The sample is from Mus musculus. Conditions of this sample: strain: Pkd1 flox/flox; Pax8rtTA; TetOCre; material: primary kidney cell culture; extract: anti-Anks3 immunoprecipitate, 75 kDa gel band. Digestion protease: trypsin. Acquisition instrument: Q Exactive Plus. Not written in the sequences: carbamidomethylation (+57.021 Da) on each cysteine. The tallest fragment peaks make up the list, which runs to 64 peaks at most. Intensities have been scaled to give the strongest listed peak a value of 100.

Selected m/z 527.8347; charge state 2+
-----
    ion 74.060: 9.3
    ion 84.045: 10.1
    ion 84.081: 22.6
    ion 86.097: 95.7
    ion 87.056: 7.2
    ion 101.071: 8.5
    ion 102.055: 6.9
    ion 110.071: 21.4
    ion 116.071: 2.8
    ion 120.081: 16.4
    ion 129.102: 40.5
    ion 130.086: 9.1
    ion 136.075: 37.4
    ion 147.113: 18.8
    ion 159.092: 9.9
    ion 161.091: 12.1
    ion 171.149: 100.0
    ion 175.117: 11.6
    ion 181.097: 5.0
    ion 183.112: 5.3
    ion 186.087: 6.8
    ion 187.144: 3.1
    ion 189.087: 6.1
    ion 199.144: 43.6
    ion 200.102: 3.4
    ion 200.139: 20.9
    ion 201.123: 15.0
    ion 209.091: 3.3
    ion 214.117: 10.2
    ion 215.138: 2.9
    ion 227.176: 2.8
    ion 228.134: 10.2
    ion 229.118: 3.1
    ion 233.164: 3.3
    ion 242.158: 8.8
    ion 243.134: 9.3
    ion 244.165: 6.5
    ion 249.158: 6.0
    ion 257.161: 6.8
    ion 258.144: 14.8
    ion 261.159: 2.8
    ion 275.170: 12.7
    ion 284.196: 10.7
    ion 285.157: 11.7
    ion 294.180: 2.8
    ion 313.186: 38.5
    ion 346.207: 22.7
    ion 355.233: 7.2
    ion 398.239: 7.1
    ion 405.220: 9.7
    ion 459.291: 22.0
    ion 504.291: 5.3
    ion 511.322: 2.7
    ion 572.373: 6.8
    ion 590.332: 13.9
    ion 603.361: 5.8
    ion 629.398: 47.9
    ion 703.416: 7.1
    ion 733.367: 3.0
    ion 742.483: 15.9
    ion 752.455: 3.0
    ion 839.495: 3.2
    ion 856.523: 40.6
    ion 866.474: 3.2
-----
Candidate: VVNLGILAQK (prob. 99%)
Mods: none
Formula: C48H87N13O13
Intensity explained: 71%
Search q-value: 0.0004
Source protein: WD repeat domain 36 (Wdr36, Q3TAQ9)
Residues: 763-772
Taxon: Mus musculus
Marked peaks:
-----
    ion 74.060: 9.3 (n/a)
    ion 84.045: 10.1 (imm Q-17)
    ion 84.081: 22.6 (imm K-17)
    ion 86.097: 95.7 (imm L/I)
    ion 87.056: 7.2 (imm N)
    ion 101.071: 8.5 (imm Q)
    ion 102.055: 6.9 (n/a)
    ion 110.071: 21.4 (n/a)
    ion 116.071: 2.8 (n/a)
    ion 120.081: 16.4 (n/a)
    ion 129.102: 40.5 (y1-18)
    ion 130.086: 9.1 (y1-17)
    ion 136.075: 37.4 (n/a)
    ion 147.113: 18.8 (y1)
    ion 159.092: 9.9 (n/a)
    ion 161.091: 12.1 (n/a)
    ion 171.149: 100.0 (a2)
    ion 175.117: 11.6 (n/a)
    ion 181.097: 5.0 (n/a)
    ion 183.112: 5.3 (n/a)
    ion 186.087: 6.8 (n/a)
    ion 187.144: 3.1 (n/a)
    ion 189.087: 6.1 (n/a)
    ion 199.144: 43.6 (b2)
    ion 200.102: 3.4 (int AQ)
    ion 200.139: 20.9 (int NL-28)
    ion 201.123: 15.0 (n/a)
    ion 209.091: 3.3 (n/a)
    ion 214.117: 10.2 (int VN)
    ion 215.138: 2.9 (n/a)
    ion 227.176: 2.8 (int IL)
    ion 228.134: 10.2 (int NL)
    ion 229.118: 3.1 (n/a)
    ion 233.164: 3.3 (n/a)
    ion 242.158: 8.8 (n/a)
    ion 243.134: 9.3 (n/a)
    ion 244.165: 6.5 (n/a)
    ion 249.158: 6.0 (n/a)
    ion 257.161: 6.8 (y2-18)
    ion 258.144: 14.8 (y2-17)
    ion 261.159: 2.8 (n/a)
    ion 275.170: 12.7 (y2)
    ion 284.196: 10.7 (int LGI)
    ion 285.157: 11.7 (int NLG)
    ion 294.180: 2.8 (n/a)
    ion 313.186: 38.5 (b3)
    ion 346.207: 22.7 (y3)
    ion 355.233: 7.2 (int GILA)
    ion 398.239: 7.1 (int NLGI)
    ion 405.220: 9.7 (n/a)
    ion 459.291: 22.0 (y4)
    ion 504.291: 5.3 (n/a)
    ion 511.322: 2.7 (n/a)
    ion 572.373: 6.8 (y5)
    ion 590.332: 13.9 (n/a)
    ion 603.361: 5.8 (n/a)
    ion 629.398: 47.9 (y6)
    ion 703.416: 7.1 (n/a)
    ion 733.367: 3.0 (n/a)
    ion 742.483: 15.9 (y7)
    ion 752.455: 3.0 (n/a)
    ion 839.495: 3.2 (y8-17)
    ion 856.523: 40.6 (y8)
    ion 866.474: 3.2 (n/a)
-----